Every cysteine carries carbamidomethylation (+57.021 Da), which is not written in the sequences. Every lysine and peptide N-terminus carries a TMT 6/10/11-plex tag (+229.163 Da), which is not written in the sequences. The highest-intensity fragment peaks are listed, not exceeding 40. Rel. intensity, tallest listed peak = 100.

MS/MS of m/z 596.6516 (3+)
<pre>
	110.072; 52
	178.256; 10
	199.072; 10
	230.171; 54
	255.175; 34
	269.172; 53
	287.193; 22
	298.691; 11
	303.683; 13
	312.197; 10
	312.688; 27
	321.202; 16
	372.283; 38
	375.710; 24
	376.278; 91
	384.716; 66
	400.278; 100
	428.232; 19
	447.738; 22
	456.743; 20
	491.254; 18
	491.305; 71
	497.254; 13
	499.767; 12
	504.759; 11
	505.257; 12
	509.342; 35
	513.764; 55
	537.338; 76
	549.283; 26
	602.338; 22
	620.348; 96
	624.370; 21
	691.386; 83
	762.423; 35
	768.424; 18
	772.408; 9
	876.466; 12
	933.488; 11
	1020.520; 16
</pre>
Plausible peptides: no confident match
Neutral mass: 1786.933 Da

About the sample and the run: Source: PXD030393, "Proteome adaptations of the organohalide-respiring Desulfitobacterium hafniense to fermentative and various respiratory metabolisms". Sample source (organism): Desulfitobacterium hafniense DCB-2. Sample details: strain: DCB-2; material: cells; extract: OFF-Gel peptide fraction; fraction: 05. Digestion was done with trypsin. Acquisition: HCD on Orbitrap Fusion Lumos.